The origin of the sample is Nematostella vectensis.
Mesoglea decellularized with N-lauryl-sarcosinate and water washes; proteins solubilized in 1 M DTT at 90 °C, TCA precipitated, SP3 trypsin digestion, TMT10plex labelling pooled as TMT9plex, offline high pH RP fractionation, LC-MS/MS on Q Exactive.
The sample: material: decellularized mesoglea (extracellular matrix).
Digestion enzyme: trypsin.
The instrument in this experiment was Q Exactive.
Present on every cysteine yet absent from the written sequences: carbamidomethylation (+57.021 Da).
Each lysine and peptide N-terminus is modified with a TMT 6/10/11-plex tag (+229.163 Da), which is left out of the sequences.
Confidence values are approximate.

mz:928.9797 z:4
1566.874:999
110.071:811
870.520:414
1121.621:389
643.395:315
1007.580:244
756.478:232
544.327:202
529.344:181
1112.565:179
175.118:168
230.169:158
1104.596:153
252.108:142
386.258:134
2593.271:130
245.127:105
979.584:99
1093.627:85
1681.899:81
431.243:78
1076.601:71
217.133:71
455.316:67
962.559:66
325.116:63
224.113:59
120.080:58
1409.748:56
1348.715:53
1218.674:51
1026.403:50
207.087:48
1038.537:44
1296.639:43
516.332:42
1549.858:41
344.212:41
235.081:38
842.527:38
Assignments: 110.07: imm. H, 120.08: imm. F, 175.12: y1, 217.13: PF-CO internal, 224.11: NH-CO internal, 230.17: tag ion, 245.13: PF internal, 252.11: NH internal, 344.21: b1, 431.24: b2, 455.32: PK internal, 516.33: a3, 529.34: y4, 544.33: b3, 643.40: b4, 756.48: b5, 842.53: a6, 870.52: b6, 979.58: a7, 1007.58: b7, 1093.63: a8, 1104.60: b8-NH3, 1112.57: y9, 1121.62: b8, 1218.67: b9, 1296.64: y19++, 1348.72: b10-NH3, 1549.86: y11-NH3, 1566.87: y11, 1681.90: y12
Proposed sequence: NSIVLNHNPFMCFIDDPKPEQNDQLIR
Certainty: 99%
Modified residues: only the fixed ones
Calculated mass: 3711.8907 Da
Bonds covered: 14 of 26
Protein: Choline/carnitine acyltransferase domain-containing protein (NEMVEDRAFT_v1g167183, A7S6T0)
Protein's organism: Nematostella vectensis
Residues the ladder does not order: F10-D15, P17-K18, P19-D23, Q24-I26